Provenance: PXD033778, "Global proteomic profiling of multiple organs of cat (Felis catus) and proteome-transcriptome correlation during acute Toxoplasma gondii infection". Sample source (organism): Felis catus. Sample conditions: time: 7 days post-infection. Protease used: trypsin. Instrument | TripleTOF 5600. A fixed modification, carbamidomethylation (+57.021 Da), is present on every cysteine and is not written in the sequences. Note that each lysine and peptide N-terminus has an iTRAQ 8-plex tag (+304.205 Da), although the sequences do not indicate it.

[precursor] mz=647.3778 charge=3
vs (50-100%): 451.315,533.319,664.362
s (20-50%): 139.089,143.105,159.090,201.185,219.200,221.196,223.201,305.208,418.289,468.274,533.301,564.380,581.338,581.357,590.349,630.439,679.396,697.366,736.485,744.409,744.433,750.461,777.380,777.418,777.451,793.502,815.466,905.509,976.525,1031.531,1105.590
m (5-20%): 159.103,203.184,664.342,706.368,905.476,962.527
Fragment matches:
y1 +K: 451.315
y4 +TAL: 736.485
b1 +I: 418.289
b2 +D: 533.319
b3 +M: 664.362
b4 +L: 777.451
b5 +Q: 905.509
b6 +A: 976.525
b7 +E: 1105.590
Candidates:
  IDMLQAEVTALK	99%
Molecular formula: C72[13C]14H150N20[15N]2O25S
Calculated monoisotopic mass: 1939.1274 Da
Mass error: -8.1 ppm
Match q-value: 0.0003
Protein: GDP/GTP exchange factor Sec2 N-terminal domain-containing protein (RAB3IL1, A0ABI7ZVQ7)
Location: 195-206
Precursor neutral mass: 1939.112 Da
Order taken from the database: T9-L11